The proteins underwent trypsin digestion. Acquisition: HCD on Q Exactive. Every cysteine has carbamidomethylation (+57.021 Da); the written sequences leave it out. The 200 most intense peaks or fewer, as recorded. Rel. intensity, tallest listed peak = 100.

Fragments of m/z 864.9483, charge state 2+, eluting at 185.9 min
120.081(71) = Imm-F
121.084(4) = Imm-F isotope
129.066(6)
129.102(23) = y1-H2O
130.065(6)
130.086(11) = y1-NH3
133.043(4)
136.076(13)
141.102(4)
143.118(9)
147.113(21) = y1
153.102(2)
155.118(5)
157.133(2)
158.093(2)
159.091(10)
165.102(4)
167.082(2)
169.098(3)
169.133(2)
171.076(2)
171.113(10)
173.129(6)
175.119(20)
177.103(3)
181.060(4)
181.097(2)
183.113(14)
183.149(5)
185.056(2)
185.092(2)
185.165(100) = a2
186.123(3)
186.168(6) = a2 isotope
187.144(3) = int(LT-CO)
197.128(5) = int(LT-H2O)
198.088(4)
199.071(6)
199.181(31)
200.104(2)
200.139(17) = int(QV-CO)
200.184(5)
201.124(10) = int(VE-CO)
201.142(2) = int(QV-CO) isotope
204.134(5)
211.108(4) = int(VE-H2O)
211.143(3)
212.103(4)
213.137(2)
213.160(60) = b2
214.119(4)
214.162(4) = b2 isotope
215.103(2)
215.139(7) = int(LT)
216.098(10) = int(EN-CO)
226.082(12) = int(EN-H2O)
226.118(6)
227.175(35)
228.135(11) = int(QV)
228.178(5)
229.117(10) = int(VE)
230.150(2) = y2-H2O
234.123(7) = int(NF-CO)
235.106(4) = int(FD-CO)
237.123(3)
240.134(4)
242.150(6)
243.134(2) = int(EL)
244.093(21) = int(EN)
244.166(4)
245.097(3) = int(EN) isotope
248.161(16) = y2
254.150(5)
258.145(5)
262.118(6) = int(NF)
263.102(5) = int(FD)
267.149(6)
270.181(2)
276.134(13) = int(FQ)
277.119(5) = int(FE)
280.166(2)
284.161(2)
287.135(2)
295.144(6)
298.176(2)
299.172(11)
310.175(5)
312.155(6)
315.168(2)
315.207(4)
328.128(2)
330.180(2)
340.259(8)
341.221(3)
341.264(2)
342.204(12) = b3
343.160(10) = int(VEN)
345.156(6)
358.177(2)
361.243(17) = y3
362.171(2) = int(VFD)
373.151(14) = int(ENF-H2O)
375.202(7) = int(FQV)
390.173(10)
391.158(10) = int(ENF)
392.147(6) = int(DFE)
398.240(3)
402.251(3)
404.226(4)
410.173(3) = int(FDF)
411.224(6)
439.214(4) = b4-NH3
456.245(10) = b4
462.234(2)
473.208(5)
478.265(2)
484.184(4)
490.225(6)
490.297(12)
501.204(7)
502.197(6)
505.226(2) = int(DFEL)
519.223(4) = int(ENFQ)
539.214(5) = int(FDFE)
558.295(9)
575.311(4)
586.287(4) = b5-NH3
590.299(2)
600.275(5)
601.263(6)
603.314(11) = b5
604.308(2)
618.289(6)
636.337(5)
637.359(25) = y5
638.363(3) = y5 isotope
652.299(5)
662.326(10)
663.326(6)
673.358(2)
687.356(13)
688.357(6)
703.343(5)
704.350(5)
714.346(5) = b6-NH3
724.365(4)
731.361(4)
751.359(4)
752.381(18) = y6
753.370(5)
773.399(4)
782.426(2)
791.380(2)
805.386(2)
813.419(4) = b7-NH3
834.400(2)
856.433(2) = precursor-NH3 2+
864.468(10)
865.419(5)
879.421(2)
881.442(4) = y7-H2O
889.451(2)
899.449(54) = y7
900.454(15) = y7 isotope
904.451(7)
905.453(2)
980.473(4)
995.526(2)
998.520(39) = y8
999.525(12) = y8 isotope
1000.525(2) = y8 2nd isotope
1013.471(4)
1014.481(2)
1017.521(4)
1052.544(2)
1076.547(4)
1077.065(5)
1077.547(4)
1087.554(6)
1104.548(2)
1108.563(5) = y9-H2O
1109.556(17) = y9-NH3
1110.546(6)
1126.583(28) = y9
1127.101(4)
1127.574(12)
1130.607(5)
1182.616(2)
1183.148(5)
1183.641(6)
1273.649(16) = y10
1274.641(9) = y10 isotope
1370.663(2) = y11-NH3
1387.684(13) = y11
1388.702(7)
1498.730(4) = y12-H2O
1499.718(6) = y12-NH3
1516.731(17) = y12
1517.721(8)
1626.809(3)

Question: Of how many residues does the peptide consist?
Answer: Its length is 14 residues.

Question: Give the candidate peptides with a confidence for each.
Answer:
1) IVENFQVFDFELTK (near certain, 99%)

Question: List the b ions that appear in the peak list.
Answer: b2, b3, b4 and b5.